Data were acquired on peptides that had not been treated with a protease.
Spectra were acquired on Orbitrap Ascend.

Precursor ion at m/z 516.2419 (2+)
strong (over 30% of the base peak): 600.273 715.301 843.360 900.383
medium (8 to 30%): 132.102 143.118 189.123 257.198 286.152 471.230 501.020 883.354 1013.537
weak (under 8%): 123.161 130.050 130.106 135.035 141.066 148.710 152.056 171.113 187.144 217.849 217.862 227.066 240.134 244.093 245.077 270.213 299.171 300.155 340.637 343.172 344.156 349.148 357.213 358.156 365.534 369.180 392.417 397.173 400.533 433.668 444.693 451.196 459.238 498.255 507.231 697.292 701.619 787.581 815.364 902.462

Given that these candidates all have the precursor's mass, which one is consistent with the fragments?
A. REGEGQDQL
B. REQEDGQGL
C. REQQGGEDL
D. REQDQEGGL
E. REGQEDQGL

E

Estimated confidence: very high
Labelled peaks: {"b8": 900.383, "b7": 843.360, "b6": 715.301, "b5": 600.273, "y2": 189.123, "b4": 471.230, "b8-NH3": 883.354, "y1": 132.102, "b2": 286.152, "a7": 815.364, "b6-H2O": 697.292, "y3-H2O": 299.171, "b6-H2O(2+)": 349.148, "b6(2+)": 358.156, "precursor-H2O(2+)": 507.231, "DQ internal": 244.093, "ED internal": 245.077, "b3": 343.172, "y3-NH3": 300.155, "y2-H2O": 171.113, "ED-H2O internal": 227.066}